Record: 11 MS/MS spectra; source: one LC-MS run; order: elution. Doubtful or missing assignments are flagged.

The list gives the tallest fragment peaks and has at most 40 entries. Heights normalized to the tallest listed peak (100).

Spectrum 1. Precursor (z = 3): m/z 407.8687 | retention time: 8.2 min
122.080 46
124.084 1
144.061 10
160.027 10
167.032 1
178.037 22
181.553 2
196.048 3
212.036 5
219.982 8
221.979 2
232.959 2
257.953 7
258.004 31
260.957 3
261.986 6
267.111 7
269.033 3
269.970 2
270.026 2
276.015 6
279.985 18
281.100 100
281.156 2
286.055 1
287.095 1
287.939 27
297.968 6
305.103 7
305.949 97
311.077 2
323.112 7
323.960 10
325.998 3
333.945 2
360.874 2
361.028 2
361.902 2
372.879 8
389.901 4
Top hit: no confident match
Neutral mass: 1220.584 Da

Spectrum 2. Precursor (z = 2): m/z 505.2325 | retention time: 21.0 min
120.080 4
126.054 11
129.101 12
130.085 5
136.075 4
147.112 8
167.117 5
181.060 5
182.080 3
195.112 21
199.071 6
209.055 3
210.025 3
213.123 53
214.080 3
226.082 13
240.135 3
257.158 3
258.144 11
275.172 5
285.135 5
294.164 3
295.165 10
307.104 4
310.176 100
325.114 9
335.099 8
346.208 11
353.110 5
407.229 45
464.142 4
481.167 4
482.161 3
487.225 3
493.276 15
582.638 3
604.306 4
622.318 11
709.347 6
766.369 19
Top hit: ENGSEFAQK - 99%
Share of listed intensity explained: 28%; Bond coverage: 7 of 8; Source protein: Extracellular glycoprotein lacritin (LACRT, Q9GZZ8); Residues: 118-126; Neutral mass: 1008.450 Da
Peak labels: 147.112 y1, 275.172 y2, 346.208 y3, 493.276 y4, 622.318 y5, 709.347 y6, 766.369 y7, 129.101 y1-H2O, 130.085 y1-NH3, 257.158 y2-H2O, 258.144 y2-NH3, 604.306 y5-H2O, 226.082 b2-H2O, 120.080 imm F

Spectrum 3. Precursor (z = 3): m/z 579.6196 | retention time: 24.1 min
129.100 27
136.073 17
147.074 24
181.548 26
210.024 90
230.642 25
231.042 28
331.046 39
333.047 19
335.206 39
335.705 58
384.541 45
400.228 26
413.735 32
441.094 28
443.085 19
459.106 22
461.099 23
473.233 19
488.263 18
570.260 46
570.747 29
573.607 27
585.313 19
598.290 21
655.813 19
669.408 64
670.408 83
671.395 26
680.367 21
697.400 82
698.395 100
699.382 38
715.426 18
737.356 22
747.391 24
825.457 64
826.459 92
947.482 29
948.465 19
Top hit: unknown
Neutral mass: 1735.837 Da

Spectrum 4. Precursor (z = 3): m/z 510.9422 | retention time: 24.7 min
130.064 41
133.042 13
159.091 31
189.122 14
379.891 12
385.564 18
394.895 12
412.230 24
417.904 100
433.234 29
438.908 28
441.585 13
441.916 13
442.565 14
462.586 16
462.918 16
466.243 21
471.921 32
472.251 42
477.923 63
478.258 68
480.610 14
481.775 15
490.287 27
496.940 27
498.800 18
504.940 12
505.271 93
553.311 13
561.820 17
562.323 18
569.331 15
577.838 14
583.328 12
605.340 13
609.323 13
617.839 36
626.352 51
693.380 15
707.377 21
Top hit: unassigned
Neutral mass: 1529.805 Da

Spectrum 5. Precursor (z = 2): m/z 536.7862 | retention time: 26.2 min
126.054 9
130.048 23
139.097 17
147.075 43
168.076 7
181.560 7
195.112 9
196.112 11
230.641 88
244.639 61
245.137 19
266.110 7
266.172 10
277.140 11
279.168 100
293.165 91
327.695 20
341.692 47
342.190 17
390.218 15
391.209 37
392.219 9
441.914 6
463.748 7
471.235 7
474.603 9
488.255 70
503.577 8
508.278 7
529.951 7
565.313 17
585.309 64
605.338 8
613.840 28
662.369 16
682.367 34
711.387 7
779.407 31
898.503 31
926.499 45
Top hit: RHPPPPPFQ - 95%
Share of listed intensity explained: 56%; Bond coverage: 6 of 8; Source protein: Proline-rich protein 4 (PRR4, Q16378); Residues: 81-89; Neutral mass: 1071.558 Da
Peak labels: 147.075 y1, 488.255 y4, 585.309 y5, 779.407 y7, 244.639 b4++, 293.165 b5++, 682.367 b6, 341.692 b6++, 390.218 b7++, 926.499 b8, 463.748 b8++, 130.048 y1-NH3, 277.140 b2-NH3, 266.172 a2, 898.503 a8, 195.112 int. PP

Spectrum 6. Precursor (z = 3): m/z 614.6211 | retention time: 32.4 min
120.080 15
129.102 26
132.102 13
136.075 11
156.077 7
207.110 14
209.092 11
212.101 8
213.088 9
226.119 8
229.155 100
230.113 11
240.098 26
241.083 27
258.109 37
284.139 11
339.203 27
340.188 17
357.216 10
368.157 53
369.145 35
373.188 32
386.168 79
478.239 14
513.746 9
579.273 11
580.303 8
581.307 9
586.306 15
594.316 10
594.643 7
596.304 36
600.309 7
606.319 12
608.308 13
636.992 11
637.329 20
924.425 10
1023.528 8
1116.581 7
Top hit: unidentified
Neutral mass: 1840.841 Da

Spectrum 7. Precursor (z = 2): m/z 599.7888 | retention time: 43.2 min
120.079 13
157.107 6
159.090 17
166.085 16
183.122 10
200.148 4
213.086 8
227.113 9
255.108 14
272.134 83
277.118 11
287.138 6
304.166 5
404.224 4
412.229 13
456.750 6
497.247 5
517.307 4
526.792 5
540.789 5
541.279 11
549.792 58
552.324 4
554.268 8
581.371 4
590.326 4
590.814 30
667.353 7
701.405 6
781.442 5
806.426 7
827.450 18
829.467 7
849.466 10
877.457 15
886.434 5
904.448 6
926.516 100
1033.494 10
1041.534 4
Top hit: KQFIENGSEF - 75%
Neutral mass: 1197.563 Da
Peak labels: 166.085 y1, 404.224 b3, 517.307 b4, 904.448 b8, 1033.494 b9, 277.118 y2-H2O, 886.434 b8-H2O, 120.079 imm F

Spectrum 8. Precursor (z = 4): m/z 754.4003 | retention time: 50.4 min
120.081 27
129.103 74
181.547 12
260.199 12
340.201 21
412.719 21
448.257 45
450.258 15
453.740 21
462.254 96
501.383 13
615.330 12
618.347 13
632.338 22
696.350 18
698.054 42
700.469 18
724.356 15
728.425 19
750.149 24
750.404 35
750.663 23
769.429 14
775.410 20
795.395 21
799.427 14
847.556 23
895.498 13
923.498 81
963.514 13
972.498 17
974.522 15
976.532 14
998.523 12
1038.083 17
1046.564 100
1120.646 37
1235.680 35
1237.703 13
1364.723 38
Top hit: KTPEESWVVFRRYTDFSRLNDKLK - 60%
Neutral mass: 3013.572 Da
Peak labels: 260.199 y2, 1120.646 y9, 1235.680 y10, 618.347 y10++, 750.404 y12++, 129.103 y1-H2O, 750.149 precursor-NH3++++, 120.081 imm F

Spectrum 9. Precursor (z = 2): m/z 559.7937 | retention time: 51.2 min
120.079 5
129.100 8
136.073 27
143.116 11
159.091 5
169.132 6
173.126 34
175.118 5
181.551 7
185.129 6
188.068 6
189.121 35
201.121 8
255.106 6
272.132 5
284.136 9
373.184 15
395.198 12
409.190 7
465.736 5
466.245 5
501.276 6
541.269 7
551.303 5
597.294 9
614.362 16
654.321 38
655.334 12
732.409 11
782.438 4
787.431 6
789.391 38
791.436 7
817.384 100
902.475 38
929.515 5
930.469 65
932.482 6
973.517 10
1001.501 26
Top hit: DRPVEGYLAV - 95%
Share of listed intensity explained: 64%; Bond coverage: 6 of 9; Source protein: Lactotransferrin (LTF, P02788); Residues: 448-457; Neutral mass: 1117.573 Da
Peak labels: 189.121 y2, 272.132 b2, 597.294 b5, 654.321 b6, 817.384 b7, 409.190 b7++, 930.469 b8, 465.736 b8++, 1001.501 b9, 255.106 b2-NH3, 789.391 a7, 902.475 a8, 185.129 int. LA, 136.073 imm Y

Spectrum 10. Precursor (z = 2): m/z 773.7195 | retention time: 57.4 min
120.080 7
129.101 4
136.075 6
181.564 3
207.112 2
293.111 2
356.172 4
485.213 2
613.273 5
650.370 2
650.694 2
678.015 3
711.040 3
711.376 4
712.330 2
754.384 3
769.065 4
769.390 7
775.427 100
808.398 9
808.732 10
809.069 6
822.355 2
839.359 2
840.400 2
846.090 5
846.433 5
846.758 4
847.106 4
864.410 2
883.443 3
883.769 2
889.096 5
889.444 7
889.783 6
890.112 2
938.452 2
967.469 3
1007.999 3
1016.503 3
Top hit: not identified
Neutral mass: 1545.424 Da

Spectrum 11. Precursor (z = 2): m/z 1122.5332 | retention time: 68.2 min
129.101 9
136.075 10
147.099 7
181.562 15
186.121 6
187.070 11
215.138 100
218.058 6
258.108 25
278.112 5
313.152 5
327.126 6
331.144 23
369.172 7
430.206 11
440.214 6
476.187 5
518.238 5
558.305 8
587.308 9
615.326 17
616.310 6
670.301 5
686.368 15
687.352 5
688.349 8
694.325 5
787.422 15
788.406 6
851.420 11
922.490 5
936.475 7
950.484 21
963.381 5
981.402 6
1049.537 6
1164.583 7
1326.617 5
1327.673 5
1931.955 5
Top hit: ADAMSLDGGYVYTAGKC[Carbamidomethyl]GLVPV - 60%
Neutral mass: 2243.052 Da
Peak labels: 215.138 y2, 187.070 b2, 258.108 b3, 476.187 b5, 981.402 b10, 963.381 b10-H2O, 278.112 int. GGY, 331.144 int. C[Carbamidomethyl]GL, 136.075 imm Y

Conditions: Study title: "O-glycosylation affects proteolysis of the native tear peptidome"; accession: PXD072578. Sample source (organism): Homo sapiens. Endogenous (native) tear fluid peptides were profiled to characterise circulating O-glycopeptides and how O-glycan proximity affects proteolytic cleavage. Tear fluid from two individual donors and one pooled sample was analysed label-free without enzymatic digestion. Digestion enzyme: none used. Which instrument and fragmentation? Orbitrap Eclipse and HCD.